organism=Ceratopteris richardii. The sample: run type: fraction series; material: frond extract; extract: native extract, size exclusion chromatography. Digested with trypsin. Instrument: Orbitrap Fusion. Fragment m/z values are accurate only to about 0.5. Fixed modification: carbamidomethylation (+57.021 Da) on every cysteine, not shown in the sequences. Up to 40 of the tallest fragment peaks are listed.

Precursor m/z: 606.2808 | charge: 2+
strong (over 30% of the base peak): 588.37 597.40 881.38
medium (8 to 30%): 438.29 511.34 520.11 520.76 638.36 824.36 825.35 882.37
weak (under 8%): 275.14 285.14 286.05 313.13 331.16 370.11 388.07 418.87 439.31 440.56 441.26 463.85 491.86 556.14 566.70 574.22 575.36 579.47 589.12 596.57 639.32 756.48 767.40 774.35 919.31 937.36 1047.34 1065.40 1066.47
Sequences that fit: {"GDGTGGESIYGAK": "99%"}
Modified residues: none
Monoisotopic mass: 1210.5466 Da
Intensity explained: 75%
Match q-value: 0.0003
Protein: Peptidyl-prolyl cis-trans isomerase (KP509_01G091900, A0A8T2VLW3)
Location: 77-89
Protein's organism: Ceratopteris richardii
Measured neutral mass: 1210.547 Da
Residues whose order the peaks leave open: G1-D2, S8-I9, G11-A12
Ions assigned: 275.14 (y3), 438.29 (y4), 638.36 (y6), 767.40 (y7), 824.36 (y8), 881.38 (y9), 441.26 (y9^2+), 491.86 (y10^2+), 520.11 (y11^2+), 331.16 (b4), 388.07 (b5), 574.22 (b7), 774.35 (b9), 937.36 (b10), 1065.40 (b12), 511.34 (y11-H2O^2+), 313.13 (b4-H2O), 370.11 (b5-H2O), 556.14 (b7-H2O), 919.31 (b10-H2O), 1047.34 (b12-H2O), 597.40 (precursor-H2O^2+), 439.31 (y4 iso1), 639.32 (y6 iso1), 825.35 (y8 iso1), 882.37 (y9 iso1), 1066.47 (b12 iso1)